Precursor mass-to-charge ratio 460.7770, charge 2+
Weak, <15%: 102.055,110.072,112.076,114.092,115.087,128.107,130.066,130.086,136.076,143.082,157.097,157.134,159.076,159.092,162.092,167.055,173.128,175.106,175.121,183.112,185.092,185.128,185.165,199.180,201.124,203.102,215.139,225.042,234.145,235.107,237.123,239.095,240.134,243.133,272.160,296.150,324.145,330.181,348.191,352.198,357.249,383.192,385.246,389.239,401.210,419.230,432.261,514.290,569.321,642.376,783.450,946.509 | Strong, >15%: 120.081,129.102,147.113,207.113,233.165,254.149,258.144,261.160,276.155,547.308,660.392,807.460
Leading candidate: LFLSAIEK
Estimated probability: 99%
PTMs: none
Precursor error: +1.7 ppm
Cleavages seen: 6 of 7
Protein: Luciferin 4-monooxygenase (Dmel\CG6178, Q9VCC6)
Organism: Drosophila melanogaster
Precursor neutral mass: 919.539 Da
Ion assignments:
102.055,imm E
120.081,imm F
129.102,y1-18
130.086,y1-17
147.113,y1
157.134,internal AI-28
159.076,internal SA
173.128,internal LS-28
183.112,internal LS-18
185.128,internal AI
201.124,internal LS
215.139,internal IE-28
233.165,a2
243.133,internal IE
254.149,internal LSA-18
258.144,y2-18
261.160,b2
272.160,internal LSA
276.155,y2
330.181,internal FLS-18
348.191,internal FLS
385.246,internal LSAI
389.239,y3
419.230,internal FLSA
547.308,y5
642.376,y6-18
660.392,y6
807.460,y7

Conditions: The specimen is from Drosophila melanogaster. Cleaved with trypsin. Mass spectrometer: Q Exactive. Fragmentation method: HCD.